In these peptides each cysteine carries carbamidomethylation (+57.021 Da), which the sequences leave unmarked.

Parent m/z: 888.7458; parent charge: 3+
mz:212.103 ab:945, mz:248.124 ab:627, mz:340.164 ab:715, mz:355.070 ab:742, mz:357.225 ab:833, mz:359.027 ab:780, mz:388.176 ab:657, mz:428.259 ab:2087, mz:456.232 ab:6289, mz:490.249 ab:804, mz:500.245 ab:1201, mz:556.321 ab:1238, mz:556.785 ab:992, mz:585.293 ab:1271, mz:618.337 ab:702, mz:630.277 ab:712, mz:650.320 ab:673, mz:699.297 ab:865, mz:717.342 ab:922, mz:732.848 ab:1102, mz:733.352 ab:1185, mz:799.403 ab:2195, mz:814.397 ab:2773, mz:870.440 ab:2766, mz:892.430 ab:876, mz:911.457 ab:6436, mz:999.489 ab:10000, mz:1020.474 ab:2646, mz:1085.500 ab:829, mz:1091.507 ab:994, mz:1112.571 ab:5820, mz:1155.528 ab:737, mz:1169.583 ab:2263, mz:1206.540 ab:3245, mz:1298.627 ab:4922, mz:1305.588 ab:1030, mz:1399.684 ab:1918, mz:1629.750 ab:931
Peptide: RTVAQQDAELGETTEATEEAGAASASA
ID confidence: 90%
Alternatives: nothing close
Calculated mass: 2663.2158 Da | Source protein: Large ribosomal subunit protein bL25 (rplY, Q0RCD5) | Protein's organism: Frankia alni | Order not fixed by the main ion series: R1-V3, Q6-D7, T14-E15, A16-S24, A25-A27
Interpreted peaks: 248.124 [y3]; 357.225 [b3]; 388.176 [y5-H2O]; 428.259 [b4]; 500.245 [b9^2]; 556.321 [b5]; 556.785 [b10^2]; 585.293 [b11^2]; 799.403 [b7]; 870.440 [b8]; 892.430 [b17-H2O^2]; 999.489 [b9]; 1085.500 [b21-H2O^2]; 1112.571 [b10]; 1169.583 [b11]; 1298.627 [b12]; 1399.684 [b13]; 1629.750 [b15]
Probable second peptide in the scan: TGWQVDAGTEDWKER, charge 2, m/z 889.41; its peaks: 618.337 [y4]; 1020.474 [y8]; 1091.507 [y9]; 1206.540 [y10]

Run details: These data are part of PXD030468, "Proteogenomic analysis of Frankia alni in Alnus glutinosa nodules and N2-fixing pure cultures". Species of origin: Frankia alni. Recorded for this sample: strain: ACN14a. enzyme=trypsin. Mass spectrometer: Q Exactive HF.